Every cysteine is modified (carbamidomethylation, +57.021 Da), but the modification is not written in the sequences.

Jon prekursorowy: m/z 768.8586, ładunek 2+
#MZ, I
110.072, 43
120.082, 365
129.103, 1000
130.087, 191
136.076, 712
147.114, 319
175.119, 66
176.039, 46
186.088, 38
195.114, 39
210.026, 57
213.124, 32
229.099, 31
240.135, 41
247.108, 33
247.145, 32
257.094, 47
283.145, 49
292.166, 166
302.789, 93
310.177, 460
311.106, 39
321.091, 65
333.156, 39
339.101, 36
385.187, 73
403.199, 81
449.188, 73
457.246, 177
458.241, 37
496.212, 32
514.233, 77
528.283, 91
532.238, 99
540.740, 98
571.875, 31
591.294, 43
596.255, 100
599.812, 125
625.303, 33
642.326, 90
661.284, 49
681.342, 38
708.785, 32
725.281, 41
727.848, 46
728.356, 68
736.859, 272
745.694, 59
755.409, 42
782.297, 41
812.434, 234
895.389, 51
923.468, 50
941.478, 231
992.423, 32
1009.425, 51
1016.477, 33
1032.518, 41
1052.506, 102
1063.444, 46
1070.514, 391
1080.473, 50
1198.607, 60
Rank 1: (fo)-M(ox)YKEEGLNAFYK
Probability: 0.90
Other possibilities: none found
Error: +3.9 ppm; Matched intensity: 85%; Cleavages seen: 11 of 11
Peak annotations: y1 at 147.114; y2 at 310.177; y3 at 457.246; y4 at 528.283; y5 at 642.326; y6 at 755.409; y7 at 812.434; y8 at 941.478; y9 at 1070.514; y10 at 1198.607; y10++ at 599.812; y11++ at 681.342; b1 at 176.039; b2 at 339.101; b5 at 725.281; b6 at 782.297; b7 at 895.389; b8 at 1009.425; b9 at 1080.473; b9++ at 540.740; y1-H2O at 129.103; y1-NH3 at 130.087; y2-H2O at 292.166; y5-NH3 at 625.303; y8-H2O at 923.468; y9-H2O at 1052.506; y10-NH3++ at 591.294; b2-H2O at 321.091; b3-CH4SO at 403.199; b3-H2O at 449.188; b4-CH4SO at 532.238; b5-CH4SO at 661.284; b8-NH3 at 992.423; b8-H2O++ at 496.212; b9-CH4SO at 1016.477; b9-NH3 at 1063.444; a2 at 311.106; parent-CH4SO++ at 736.859; int(NA) at 186.088; int(NAF) at 333.156; Imm-F at 120.082; Imm-Y at 136.076

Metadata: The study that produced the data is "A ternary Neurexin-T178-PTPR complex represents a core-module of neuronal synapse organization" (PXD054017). Species listed for the study: Mus musculus and Rattus norvegicus. The protein sample was treated with trypsin for digestion. These are HCD spectra.